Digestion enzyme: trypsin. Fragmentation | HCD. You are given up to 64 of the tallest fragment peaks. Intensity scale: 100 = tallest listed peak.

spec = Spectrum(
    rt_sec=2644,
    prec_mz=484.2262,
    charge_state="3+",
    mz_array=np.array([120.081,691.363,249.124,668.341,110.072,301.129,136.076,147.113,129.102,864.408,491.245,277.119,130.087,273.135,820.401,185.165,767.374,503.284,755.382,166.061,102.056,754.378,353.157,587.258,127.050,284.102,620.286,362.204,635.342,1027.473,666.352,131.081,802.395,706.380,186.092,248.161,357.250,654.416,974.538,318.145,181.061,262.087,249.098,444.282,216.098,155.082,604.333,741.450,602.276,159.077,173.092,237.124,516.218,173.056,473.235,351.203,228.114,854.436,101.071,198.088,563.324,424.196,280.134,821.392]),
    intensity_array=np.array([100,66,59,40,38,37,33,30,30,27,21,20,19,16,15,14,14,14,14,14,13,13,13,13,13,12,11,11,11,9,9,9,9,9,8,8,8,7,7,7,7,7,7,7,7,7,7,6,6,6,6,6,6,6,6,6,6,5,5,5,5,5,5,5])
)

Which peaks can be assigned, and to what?
120.081 imm. F, 110.072 imm. H, 136.076 imm. Y, 147.113 y1, 129.102 y1-H2O, 864.408 y7, 491.245 y4, 130.087 y1-NH3, 102.056 imm. E, 353.157 internal SQH, 587.258 b5, 620.286 y5, 1027.473 y8, 131.081 a2, 602.276 y5-H2O, 159.077 b2, 237.124 y4-H2O^2, 516.218 internal SQHY, 473.235 y4-H2O, 101.071 imm. Q, 424.196 b4

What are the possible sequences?
ASQHYPFENTEK
Conf.: very high

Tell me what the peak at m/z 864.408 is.
What appears at m/z 864.408 is y7, namely the last 7 residues (PFENTEK), charge 1+.

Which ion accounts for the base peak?
m/z 120.081, ion imm. F, the immonium ion of phenylalanine.

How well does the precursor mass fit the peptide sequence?
theoretical_mz=484.2248; error=+3.0 ppm.

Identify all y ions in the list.
y1, y4, y5, y7 and y8.